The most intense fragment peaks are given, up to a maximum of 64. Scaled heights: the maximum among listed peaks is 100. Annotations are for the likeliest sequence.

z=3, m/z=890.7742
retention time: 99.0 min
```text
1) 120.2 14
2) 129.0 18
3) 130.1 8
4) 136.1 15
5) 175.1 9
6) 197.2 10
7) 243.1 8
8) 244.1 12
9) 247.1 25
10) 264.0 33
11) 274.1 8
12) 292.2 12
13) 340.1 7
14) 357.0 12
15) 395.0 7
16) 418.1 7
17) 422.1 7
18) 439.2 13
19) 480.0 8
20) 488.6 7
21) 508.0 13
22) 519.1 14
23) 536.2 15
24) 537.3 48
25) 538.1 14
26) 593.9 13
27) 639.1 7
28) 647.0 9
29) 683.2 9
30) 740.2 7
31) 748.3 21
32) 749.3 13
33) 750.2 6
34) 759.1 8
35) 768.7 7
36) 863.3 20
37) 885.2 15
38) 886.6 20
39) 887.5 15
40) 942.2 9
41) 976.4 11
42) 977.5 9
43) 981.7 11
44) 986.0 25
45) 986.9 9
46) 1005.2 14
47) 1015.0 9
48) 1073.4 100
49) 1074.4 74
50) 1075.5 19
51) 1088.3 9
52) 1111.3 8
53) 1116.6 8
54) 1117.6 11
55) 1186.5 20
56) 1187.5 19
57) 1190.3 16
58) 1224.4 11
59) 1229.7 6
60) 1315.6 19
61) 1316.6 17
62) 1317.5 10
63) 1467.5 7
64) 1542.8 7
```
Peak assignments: 175.1 [y1] | 418.1 [y3] | 519.1 [y4] | 748.3 [y6] | 863.3 [y7] | 976.4 [y8] | 488.6 [y8²⁺] | 1073.4 [y9] | 537.3 [y9²⁺] | 1186.5 [y10] | 593.9 [y10²⁺] | 1315.6 [y11] | 1542.8 [y13] | 986.0 [y17²⁺] | 1088.3 [y19²⁺] | 1116.6 [y20²⁺] | 1190.3 [y21²⁺] | 292.2 [b2] | 274.1 [b2-H2O] | 422.1 [b3-NH3] | 536.2 [b5-NH3] | 683.2 [b6-NH3] | 740.2 [b7-NH3] | 1111.3 [b10-NH3] | 1224.4 [b11-H2O] | 1467.5 [b13-NH3] | 264.0 [a2] | 439.2 [b3 or y11³⁺] | 136.1 [immonium Y] | 749.3 [y6 isotope] | 977.5 [y8 isotope] | 1074.4 [y9 isotope] | 1187.5 [y10 isotope] | 1316.6 [y11 isotope]
Possible sequences: {"QYFGGFGEIENIELPIDTKTNER": "99%"}
PTMs: none | Chemical formula: C119H180N30O40 | Calculated monoisotopic mass: 2669.2973 Da | Bond coverage: 14 of 22 | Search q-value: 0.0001 | Species: Xenopus laevis | Precursor neutral mass: 2669.301 Da | Order not shown by the fragments: Q1-Y2, G5-F6, G7-E10, N11-I12, T18-K19, N21-E22

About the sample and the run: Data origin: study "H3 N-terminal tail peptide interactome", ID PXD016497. The sample material stems from Xenopus laevis. Experimental condition: material: egg extract; extract: biotinylated H3.3 N-terminal tail peptide pull-down, streptavidin beads. The protein sample was treated with trypsin for digestion. Peptides were fragmented with HCD and the spectra were recorded on Orbitrap Fusion. Fragment masses are of low resolution, good to about 0.5 m/z.